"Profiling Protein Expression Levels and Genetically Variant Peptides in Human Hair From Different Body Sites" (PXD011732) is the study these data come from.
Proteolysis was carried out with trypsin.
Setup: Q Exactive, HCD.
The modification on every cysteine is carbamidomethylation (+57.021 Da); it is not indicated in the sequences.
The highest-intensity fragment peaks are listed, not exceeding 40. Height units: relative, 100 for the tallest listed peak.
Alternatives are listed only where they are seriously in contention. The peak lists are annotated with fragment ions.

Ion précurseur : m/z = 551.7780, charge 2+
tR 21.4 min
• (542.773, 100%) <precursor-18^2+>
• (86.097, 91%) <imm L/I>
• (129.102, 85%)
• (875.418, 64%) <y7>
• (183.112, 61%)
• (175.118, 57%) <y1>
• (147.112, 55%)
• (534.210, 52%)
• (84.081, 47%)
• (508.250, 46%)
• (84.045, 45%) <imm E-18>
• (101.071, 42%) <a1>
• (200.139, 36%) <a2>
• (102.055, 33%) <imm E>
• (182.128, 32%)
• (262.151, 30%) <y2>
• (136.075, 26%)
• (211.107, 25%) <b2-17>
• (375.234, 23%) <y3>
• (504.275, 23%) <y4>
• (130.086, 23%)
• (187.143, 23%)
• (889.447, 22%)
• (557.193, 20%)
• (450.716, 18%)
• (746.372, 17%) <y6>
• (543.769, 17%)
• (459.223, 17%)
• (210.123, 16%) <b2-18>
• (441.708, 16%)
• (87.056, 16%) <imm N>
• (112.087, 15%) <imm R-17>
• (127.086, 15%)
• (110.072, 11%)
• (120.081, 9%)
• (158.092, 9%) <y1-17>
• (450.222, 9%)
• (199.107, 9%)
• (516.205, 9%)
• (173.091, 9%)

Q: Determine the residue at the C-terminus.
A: R, arginine.

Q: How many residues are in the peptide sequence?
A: 9 residues in total.

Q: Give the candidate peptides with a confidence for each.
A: {"QVENQELSR": "almost certain"}

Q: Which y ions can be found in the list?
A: y1, y2, y3, y4, y6 and y7.